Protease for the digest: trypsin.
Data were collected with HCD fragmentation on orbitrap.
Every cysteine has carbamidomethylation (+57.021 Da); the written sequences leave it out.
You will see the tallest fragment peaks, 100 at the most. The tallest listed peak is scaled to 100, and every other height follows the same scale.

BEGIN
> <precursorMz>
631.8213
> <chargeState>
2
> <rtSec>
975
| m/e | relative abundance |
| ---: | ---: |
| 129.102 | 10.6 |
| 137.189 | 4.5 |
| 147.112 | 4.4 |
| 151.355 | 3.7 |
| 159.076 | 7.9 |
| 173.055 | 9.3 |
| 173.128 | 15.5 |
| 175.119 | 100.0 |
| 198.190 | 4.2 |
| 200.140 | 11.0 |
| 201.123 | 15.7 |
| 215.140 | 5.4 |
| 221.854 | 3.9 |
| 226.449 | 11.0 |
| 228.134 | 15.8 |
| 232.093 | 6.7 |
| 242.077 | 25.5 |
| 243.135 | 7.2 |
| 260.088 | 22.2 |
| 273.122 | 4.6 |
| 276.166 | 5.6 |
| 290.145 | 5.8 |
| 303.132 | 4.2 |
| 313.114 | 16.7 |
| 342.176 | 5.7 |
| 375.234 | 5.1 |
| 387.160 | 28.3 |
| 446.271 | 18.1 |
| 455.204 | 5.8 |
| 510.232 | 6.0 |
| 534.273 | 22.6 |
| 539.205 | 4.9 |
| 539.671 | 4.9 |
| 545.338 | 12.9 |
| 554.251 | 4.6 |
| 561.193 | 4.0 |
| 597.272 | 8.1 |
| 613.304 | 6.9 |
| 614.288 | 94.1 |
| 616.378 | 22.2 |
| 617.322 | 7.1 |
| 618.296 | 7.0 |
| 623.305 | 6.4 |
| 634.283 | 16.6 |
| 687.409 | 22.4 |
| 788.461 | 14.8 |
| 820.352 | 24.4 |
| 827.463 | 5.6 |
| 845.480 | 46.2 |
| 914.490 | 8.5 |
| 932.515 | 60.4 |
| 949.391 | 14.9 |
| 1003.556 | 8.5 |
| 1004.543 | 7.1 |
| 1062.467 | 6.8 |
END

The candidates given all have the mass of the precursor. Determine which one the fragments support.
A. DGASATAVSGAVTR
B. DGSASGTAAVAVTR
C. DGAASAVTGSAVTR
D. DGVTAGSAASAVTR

DGSASGTAAVAVTR, candidate B. Number of matched b and y ions: 6 for A, 13 for B, 5 for C and 5 for D.

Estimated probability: 99%
Peak labels:
y1+ 175.119
y10+ 932.515
y9+ 845.480
b3-H2O+ 242.077
y7+ 687.409
b3+ 260.088
y6+ 616.378
y4+ 446.271
b4-H2O+ 313.114
internal VT 201.123
internal VT-CO 173.128
y8+ 788.461
y5+ 545.338
b2+ 173.055
y11+ 1003.556
internal SA 159.076
a3+ 232.093
precursor-NH3++ 623.305
y9-H2O+ 827.463
y2+ 276.166
y3+ 375.234